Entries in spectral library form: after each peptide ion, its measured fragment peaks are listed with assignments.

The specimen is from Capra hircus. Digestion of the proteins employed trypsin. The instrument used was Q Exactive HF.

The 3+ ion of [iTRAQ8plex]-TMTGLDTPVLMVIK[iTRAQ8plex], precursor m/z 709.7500
104.053:10 "imm. M"
110.072:14
141.092:9
141.104:8
143.104:16
145.101:10
147.109:15
149.117:12
154.049:8
159.104:8
169.134:64 "internal PV-CO"
171.386:9
185.166:8
197.128:34 "internal PV"
201.181:41
203.122:8
203.184:18
205.192:10
213.161:9
217.138:12
219.192:24
221.195:19
223.201:14
227.412:29
227.443:12
245.133:9
286.140:8 "internal GLD"
305.211:15 "cleaved tag"
310.214:25
388.243:12
406.256:24 "b1"
451.314:100 "y1"
503.760:13
512.767:25
537.294:21 "b2"
552.288:13
564.398:76 "y2"
620.335:9 "b3-H2O"
638.337:16 "b3"
663.466:35 "y3"
695.367:43 "b4"
794.512:25 "y4"
808.447:22 "b5"
906.503:9
923.470:56 "b6"
980.499:20
981.516:11
1006.509:39 "b7-H2O"
1024.528:55 "b7"
1026.513:10
1220.650:24 "b9"
2157.966:11
Confidence: 0.99

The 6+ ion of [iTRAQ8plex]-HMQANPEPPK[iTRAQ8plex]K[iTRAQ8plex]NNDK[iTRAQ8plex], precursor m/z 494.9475
101.071:10 "imm. Q"
102.055:5 "imm. E"
104.053:13 "imm. M"
110.071:30 "imm. H"
139.086:4
141.093:9
143.102:4
145.101:15
147.109:16
149.116:4
153.108:23
159.104:11
163.096:4
163.111:10
165.118:5
199.108:8 "internal PE-CO"
201.106:3
201.182:32
203.183:16
205.191:12
219.192:20
221.194:16
221.638:21 "b1 2+"
223.202:8
227.102:11 "internal PE"
227.421:6
260.106:5 "internal MQ"
287.158:9 "b2 2+"
295.672:13
305.210:17 "cleaved tag"
313.499:7
323.220:4
337.191:14
350.687:5
351.187:60 "b3 2+"
386.706:43 "b4 2+"
388.283:6
414.273:9 "a1"
421.217:21
429.727:17
435.216:6 "b5-NH3 2+"
440.278:3
441.271:4
442.268:37 "b1"
443.649:5
443.727:100 "b5 2+"
444.723:11
451.314:12 "y1"
461.298:7
539.364:4
545.304:5
566.347:9 "y2"
573.307:16 "b2"
574.302:4
586.360:6
587.876:5
618.710:19
680.391:7 "y3"
681.385:5
701.377:4 "b3"
726.934:6
775.461:7
795.414:6
886.437:5 "b5"
Confidence: 0.99

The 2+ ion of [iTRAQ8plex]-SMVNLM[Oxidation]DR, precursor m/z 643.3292
110.072:12
112.087:10 "imm. R-NH3"
143.104:6
145.100:12
147.110:16
157.095:6
158.093:13 "y1-NH3"
159.103:13
163.112:9
171.002:7
171.077:10
171.102:9
171.133:6
175.119:79 "y1"
201.181:32
202.086:6
203.183:12
205.190:7
219.191:9
221.193:9
227.418:11
318.155:7
356.162:9
374.230:13
392.240:18 "b1"
438.102:7
523.284:17 "b2"
576.292:12
583.281:14
594.350:7 "a3"
600.310:10 "y5-CH4SO"
611.331:60 "prec-CH4SO 2+"
622.345:13 "b3"
699.377:10 "y6-CH4SO"
736.393:27 "b4"
830.420:14 "y7-CH4SO"
847.355:7
849.485:8 "b5"
917.449:100
1062.537:7
1075.550:18
1079.549:20
1081.555:14
Confidence: 0.99